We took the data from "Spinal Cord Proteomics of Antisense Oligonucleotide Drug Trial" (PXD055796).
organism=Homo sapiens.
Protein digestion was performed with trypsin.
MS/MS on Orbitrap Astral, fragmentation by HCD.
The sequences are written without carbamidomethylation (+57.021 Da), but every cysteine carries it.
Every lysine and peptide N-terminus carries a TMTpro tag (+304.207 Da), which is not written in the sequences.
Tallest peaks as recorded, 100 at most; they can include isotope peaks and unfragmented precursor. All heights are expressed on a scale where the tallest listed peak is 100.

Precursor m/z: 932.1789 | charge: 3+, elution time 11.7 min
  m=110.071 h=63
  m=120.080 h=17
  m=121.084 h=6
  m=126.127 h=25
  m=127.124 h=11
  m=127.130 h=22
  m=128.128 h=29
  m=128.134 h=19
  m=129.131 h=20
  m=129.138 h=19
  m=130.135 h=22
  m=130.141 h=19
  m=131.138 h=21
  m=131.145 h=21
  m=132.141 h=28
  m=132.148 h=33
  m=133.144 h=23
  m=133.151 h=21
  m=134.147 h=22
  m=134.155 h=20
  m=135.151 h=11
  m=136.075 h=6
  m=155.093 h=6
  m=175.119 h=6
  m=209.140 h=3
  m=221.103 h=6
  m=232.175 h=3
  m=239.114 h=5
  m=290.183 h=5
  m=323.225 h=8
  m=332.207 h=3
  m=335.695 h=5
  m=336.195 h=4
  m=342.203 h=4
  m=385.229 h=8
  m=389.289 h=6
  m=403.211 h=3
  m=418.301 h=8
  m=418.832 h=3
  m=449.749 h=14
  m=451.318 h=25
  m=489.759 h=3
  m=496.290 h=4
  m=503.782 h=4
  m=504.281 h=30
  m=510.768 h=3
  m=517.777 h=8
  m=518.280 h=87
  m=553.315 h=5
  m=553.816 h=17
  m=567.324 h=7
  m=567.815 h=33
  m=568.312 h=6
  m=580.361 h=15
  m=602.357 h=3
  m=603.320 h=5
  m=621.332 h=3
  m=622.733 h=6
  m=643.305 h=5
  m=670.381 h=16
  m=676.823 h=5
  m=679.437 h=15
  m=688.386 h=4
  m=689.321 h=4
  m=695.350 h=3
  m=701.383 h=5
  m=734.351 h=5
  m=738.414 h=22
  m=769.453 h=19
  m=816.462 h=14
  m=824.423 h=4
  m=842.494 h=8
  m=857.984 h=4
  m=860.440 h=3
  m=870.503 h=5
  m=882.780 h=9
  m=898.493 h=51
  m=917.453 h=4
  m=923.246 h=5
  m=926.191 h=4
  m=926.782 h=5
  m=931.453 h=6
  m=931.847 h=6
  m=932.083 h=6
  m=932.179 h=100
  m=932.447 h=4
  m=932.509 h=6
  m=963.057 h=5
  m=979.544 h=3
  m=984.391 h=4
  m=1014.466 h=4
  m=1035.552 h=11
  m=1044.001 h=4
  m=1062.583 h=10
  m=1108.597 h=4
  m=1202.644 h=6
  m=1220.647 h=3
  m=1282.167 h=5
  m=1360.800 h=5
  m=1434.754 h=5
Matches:
  LHDVEHVLIDVGTGYYVEK 99%
Mods: only the fixed ones | Precursor error: -1.8 ppm | Matched intensity: 77% | Bonds covered: 15 of 18 | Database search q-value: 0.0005 | Source protein: Prefoldin subunit 5 (PFDN5, Q99471) | Residues: 76-94 | Measured neutral mass: 2793.515 Da | Order not fixed by the main ion series: H2-D3, G14-Y15
Peak labels:
| m/z | ion |
|---|---|
| 932.179 | prec(3+) |
| 518.280 | b6(2+) |
| 110.071 | imm H |
| 898.493 | b5 |
| 567.815 | b7(2+) |
| 132.148 | tag reporter |
| 128.128 | tag reporter |
| 132.141 | tag reporter |
| 451.318 | y1 |
| 126.127 | tag reporter |
| 133.144 | tag reporter |
| 130.135 | tag reporter |
| 134.147 | tag reporter |
| 738.414 | b10(2+) |
| 127.130 | tag reporter |
| 131.145 | tag reporter |
| 133.151 | tag reporter |
| 131.138 | tag reporter |
| 134.155 | tag reporter |
| 129.131 | tag reporter |
| 769.453 | b4 |
| 129.138 | tag reporter |
| 128.134 | tag reporter |
| 130.141 | tag reporter |
| 670.381 | b3 |
| 679.437 | y3 |
| 580.361 | y2 |
| 449.749 | b5(2+) |
| 816.462 | b12(2+) |
| 1035.552 | b6 |
| 135.151 | tag reporter |
| 127.124 | tag reporter |
| 1062.583 | y6 |
| 842.494 | y4 |
| 418.301 | b1 |
| 385.229 | b4(2+) |
| 1202.644 | y8-H2O |
| 136.075 | imm Y |
| 568.312 | b7(2+) isotope |
| 932.509 | prec(3+) isotope |
| 1360.800 | b9 |
| 1434.754 | y10 |
| 870.503 | a5 |
| 335.695 | b3(2+) |
| 857.984 | b13-H2O(2+) |
| 926.191 | prec-H2O(3+) |
| 342.203 | int(LID) |
| 336.195 | b3(2+) isotope |
| 1220.647 | y8 |